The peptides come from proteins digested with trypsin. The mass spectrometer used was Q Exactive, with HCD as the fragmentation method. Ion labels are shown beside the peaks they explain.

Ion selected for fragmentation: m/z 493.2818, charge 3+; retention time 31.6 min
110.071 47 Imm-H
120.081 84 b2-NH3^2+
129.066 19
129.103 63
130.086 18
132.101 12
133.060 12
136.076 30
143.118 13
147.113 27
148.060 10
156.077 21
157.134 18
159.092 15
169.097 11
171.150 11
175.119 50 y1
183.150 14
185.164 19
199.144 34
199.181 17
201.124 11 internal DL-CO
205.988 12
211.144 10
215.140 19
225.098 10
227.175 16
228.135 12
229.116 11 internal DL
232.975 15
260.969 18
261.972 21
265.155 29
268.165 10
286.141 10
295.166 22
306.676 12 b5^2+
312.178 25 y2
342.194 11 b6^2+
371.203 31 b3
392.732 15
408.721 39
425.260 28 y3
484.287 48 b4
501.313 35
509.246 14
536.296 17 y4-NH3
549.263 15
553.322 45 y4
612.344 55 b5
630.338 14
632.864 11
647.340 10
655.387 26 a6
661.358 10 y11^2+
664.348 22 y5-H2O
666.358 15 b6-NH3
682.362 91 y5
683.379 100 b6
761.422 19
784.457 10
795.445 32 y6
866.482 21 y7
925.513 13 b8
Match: RVDLQALEQIHR
How sure: 0.99
Mods: none; Calculated monoisotopic mass: 1476.8161 Da; Precursor mass error: +5.0 ppm; Backbone bonds with an ion: 10 of 11; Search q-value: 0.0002; Residues the ladder does not order: V2-D3